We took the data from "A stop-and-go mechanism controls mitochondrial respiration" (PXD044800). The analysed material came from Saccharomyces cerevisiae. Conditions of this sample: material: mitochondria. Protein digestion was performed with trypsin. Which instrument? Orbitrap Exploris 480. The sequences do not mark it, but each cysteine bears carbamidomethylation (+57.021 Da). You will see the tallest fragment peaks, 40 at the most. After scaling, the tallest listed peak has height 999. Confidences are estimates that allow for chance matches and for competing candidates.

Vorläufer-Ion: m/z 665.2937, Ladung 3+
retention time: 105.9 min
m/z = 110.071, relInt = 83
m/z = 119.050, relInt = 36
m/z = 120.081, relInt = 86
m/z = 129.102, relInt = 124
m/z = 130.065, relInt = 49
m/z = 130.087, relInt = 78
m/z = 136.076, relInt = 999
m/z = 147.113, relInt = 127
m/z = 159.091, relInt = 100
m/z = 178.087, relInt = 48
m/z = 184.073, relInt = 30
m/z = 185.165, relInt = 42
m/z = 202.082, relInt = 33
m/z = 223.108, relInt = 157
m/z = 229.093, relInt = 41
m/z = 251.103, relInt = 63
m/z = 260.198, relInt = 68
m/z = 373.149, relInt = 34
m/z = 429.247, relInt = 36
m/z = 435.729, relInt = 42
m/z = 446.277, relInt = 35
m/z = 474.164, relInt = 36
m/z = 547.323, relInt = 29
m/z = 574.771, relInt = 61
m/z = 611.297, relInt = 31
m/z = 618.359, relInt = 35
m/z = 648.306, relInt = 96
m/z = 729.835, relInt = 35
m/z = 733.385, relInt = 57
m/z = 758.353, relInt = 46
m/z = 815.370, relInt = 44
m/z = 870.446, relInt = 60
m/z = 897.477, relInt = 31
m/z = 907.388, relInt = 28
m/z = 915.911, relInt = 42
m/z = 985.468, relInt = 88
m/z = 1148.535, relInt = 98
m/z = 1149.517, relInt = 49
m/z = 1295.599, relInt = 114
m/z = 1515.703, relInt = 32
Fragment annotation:
| m/z | ion |
|---|---|
| 147.11 | y(1) +K |
| 260.20 | y(2) +L |
| 446.28 | y(3) +W |
| 547.32 | y(4) +T |
| 618.36 | y(5) +A |
| 733.39 | y(6) +D |
| 870.45 | y(7) +H |
| 435.73 | y(7)(2+) |
| 985.47 | y(8) +D |
| 1148.54 | y(9) +Y |
| 574.77 | y(9)(2+) |
| 1295.60 | y(10) +F |
| 648.31 | y(10)(2+) |
| 729.84 | y(11)(2+) +Y |
| 1515.70 | y(12) +G |
| 758.35 | y(12)(2+) |
| 815.37 | y(13)(2+) +N |
| 915.91 | y(15)(2+) +SN |
| 251.10 | b(2) +YS |
| 129.10 | y(1)-18 |
| 130.09 | y(1)-17 |
| 429.25 | y(3)-17 |
| 907.39 | y(15)-17(2+) |
| 223.11 | a(2) |
| 184.07 | internal-SN-18 |
| 202.08 | internal-SN |
| 229.09 | internal-NN |
| 373.15 | internal-SNNG |
| 110.07 | imm(H) |
| 120.08 | imm(F) |
| 136.08 | imm(Y) |
| 159.09 | imm(W) |
Top candidate: YSNNGYFYDHDATWLK (confidence 0.99)
Chemical formula: C93H120N22O28 | Mass error: -2.5 ppm | Bond coverage: 15 of 15 | Source protein: MICOS complex subunit MIC12 (MIC12, P38341) | Protein positions: 29-44 | Organism: Saccharomyces cerevisiae | Observed mass: 1992.859 Da